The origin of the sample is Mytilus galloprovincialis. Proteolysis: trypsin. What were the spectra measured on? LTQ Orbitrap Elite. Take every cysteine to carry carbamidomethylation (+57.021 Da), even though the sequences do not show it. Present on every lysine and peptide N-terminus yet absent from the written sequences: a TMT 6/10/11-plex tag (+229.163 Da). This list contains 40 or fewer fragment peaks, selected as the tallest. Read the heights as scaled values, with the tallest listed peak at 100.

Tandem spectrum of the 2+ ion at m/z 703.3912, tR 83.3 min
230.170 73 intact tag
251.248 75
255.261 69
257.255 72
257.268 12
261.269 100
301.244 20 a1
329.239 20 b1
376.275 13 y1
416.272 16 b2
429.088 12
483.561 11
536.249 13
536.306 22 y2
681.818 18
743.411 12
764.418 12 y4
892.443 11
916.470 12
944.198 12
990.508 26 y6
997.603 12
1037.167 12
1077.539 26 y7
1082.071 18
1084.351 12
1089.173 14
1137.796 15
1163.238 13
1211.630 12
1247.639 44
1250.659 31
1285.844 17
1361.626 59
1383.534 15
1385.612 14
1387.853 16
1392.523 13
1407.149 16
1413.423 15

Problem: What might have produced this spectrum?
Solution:
#1 VSPEEVCK | near certain

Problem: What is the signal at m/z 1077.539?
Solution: The ion observed at m/z 1077.539 is y7. It represents the last 7 residues (SPEEVCK), charge 1+.

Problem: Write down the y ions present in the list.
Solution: y1, y2, y4, y6 and y7.

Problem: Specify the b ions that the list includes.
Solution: b1 and b2.

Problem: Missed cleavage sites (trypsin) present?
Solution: No.